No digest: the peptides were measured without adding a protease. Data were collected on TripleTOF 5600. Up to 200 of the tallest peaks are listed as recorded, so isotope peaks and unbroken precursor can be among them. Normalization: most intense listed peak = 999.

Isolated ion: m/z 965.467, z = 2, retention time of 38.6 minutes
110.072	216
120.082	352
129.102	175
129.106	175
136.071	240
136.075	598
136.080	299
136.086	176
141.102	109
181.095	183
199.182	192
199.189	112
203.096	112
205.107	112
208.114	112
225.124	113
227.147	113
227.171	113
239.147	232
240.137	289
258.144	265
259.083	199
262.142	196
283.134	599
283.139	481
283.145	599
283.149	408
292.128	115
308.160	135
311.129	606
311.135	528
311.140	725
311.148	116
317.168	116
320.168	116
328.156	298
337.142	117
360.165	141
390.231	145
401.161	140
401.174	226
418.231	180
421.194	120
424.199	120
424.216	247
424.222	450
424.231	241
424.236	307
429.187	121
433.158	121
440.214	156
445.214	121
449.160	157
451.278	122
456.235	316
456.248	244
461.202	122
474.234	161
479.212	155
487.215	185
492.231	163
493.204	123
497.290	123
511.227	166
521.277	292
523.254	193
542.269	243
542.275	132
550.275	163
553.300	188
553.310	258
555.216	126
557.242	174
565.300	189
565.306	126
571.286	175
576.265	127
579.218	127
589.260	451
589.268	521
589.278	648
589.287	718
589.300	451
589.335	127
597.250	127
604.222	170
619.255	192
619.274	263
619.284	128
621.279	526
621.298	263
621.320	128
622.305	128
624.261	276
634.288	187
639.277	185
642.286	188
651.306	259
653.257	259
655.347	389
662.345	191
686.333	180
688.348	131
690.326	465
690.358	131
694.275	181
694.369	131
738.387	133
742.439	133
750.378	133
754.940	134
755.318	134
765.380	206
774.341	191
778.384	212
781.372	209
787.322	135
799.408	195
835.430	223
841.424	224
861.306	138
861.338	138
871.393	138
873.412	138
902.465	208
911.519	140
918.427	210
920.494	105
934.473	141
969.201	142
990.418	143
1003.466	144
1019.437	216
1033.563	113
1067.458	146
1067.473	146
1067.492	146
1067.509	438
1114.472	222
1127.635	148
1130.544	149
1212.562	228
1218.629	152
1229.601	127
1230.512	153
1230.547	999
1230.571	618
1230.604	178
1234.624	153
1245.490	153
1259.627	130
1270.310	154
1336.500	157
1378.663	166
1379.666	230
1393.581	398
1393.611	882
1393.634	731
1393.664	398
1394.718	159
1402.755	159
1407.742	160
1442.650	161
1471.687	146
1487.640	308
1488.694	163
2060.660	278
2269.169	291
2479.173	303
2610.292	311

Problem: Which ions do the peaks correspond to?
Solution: 120.082 = imm F, 136.075 = imm Y, 262.142 = y2, 283.145 = a2, 311.140 = b2, 328.156 = int(PTE), 424.222 = b3, 440.214 = int(LYY), 456.248 = int(PTEK), 474.234 = y4-H2O, 479.212 = int(TEFT), 492.231 = y4, 553.300 = int(YLLY), 571.286 = y5-H2O, 589.287 = y5, 690.326 = y6, 1067.509 = y9, 1212.562 = y10-H2O, 1230.547 = y10, 1393.611 = y11, 1488.694 = y12-H2O

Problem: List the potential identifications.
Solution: FYLLYYTEFTPTEKD, probability 0.99

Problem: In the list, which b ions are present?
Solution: b2 and b3.

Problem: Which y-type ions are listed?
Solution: y2, y4, y5, y6, y9, y10 and y11.